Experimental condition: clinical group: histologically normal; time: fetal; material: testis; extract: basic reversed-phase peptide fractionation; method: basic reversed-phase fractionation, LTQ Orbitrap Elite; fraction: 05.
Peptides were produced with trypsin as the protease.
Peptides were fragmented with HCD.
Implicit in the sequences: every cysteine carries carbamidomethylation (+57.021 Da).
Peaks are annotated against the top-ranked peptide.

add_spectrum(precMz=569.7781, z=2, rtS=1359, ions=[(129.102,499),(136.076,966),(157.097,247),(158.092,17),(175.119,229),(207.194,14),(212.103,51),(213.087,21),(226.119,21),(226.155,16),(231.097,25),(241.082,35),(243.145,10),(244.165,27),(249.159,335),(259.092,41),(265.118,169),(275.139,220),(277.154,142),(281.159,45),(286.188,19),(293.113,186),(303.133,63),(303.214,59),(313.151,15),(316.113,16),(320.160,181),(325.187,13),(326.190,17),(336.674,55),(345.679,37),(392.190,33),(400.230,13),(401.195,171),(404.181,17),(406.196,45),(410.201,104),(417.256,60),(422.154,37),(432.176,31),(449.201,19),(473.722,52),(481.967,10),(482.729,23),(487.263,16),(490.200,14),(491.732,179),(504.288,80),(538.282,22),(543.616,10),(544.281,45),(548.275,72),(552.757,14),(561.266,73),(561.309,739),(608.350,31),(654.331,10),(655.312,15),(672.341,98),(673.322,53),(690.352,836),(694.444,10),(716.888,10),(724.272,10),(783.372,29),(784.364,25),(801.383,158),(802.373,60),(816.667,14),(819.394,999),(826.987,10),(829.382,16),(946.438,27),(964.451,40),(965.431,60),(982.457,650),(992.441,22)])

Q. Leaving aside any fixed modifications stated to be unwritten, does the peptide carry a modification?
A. Yes. On the peptide: carbamylation on the N-terminus.

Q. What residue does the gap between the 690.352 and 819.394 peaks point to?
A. The peaks are 129.042 apart, matching glutamate (E) with residue mass 129.043.

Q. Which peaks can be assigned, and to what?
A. 129.10 is a1, 136.08 is imm(Y), 157.10 is b1, 158.09 is y1-17, 175.12 is y1, 231.10 is int(EE-28), 241.08 is int(EE-18), 243.15 is int(NK), 259.09 is int(EE), 265.12 is int(YE-28), 281.16 is y5(2+), 286.19 is y2-17, 293.11 is int(YE), 303.21 is y2, 316.11 is int(EEG), 320.16 is b2, 336.67 is y6-18(2+), 345.68 is y6(2+), 400.23 is y3-17, 401.20 is y7-18(2+), 410.20 is y7(2+), 417.26 is y3, 422.15 is int(YEE), 449.20 is b3, 487.26 is y4-17, 491.73 is y8(2+), 504.29 is y4, 544.28 is y5-17, 561.27 is precursor-17(2+), 561.31 is y5, 672.34 is y6-18, 673.32 is y6-17, 690.35 is y6, 801.38 is y7-18, 802.37 is y7-17, 819.39 is y7, 965.43 is y8-17, 982.46 is y8

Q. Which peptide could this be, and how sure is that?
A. {"[Carbamyl]-LYEEGSNKR": "99%"}